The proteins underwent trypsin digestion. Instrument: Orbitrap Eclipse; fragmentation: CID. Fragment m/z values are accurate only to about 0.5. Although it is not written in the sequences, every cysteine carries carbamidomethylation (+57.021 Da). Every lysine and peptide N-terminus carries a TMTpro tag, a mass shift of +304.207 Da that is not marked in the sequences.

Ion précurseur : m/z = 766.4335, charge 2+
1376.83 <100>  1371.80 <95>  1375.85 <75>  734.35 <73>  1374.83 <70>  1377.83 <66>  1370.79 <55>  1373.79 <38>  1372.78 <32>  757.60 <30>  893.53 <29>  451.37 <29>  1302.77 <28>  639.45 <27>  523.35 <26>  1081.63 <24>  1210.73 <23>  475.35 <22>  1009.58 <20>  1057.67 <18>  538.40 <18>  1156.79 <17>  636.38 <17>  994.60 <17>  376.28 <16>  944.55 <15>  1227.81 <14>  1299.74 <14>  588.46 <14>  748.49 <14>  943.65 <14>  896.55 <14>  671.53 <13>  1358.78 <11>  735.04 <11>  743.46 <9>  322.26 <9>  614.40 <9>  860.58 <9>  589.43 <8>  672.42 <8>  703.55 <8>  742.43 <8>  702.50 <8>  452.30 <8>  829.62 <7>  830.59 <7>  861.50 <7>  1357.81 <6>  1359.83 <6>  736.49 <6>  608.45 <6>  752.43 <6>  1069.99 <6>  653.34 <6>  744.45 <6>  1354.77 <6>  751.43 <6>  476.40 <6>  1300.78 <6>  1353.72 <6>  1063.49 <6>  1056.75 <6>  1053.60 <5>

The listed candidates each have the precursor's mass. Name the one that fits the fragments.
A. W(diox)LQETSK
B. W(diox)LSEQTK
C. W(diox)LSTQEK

Option A, W(diox)LQETSK. Matched b and y fragment ions: 10 for A, 6 for B and 6 for C.

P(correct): 90%
Fragment ions: y1 451.37, y2 538.40, y3 639.45, y5 896.55, y6 1009.58, b1 523.35, b2 636.38, b4 893.53, b5 994.60, b6 1081.63, y4-NH3 751.43, b6-H2O 1063.49, a2 608.45, a3 736.49, a6 1053.60, prec-H2O++ 757.60, y1 iso1 452.30